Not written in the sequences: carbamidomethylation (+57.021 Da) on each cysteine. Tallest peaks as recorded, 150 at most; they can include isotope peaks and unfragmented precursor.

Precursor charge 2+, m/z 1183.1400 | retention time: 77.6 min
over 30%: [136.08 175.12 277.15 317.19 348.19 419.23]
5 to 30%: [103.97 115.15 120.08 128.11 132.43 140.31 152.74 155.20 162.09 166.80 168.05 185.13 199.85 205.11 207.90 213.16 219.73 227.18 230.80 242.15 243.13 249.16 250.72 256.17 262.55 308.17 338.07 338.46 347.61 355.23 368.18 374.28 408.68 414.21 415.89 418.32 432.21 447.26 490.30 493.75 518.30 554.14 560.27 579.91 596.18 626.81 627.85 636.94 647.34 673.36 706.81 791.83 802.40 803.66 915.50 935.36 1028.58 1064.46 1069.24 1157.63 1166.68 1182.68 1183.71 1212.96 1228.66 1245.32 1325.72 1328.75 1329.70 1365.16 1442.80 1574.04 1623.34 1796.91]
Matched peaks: y1 at 175.12, y3 at 317.19, y4 at 432.21, y6 at 560.27, y7 at 673.36, y8 at 802.40, y9 at 915.50, y10 at 1028.58, y11 at 1157.63, y12 at 1228.66, y13 at 1329.70, y14 at 1442.80, b2 at 277.15, b3 at 348.19, b4 at 419.23, b5 at 518.30, y4-H2O at 414.21, a2 at 249.16, int LA at 185.13, int VL at 213.16, int IL at 227.18, int AAV at 242.15, int LE at 243.13, int LAA at 256.17, int LAAV at 355.23, imm(Y) at 136.08
First choice: YLAAVLEYLTAEILELAGN(+0.98)AAR
Match probability: 99%
Calculated mass: 2364.2577 Da; Error: +3.3 ppm; Share of listed intensity explained: 54%; Backbone bonds with an ion: 16 of 21

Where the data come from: Species: Homo sapiens. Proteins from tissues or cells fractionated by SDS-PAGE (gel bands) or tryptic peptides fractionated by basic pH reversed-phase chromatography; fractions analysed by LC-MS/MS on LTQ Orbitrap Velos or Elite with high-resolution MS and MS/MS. Recorded for this sample: clinical group: histologically normal; time: adult; material: CD4+ T cells; extract: basic reversed-phase peptide fractionation; method: basic reversed-phase fractionation, LTQ Orbitrap Velos; fraction: 04. Fragmentation = HCD.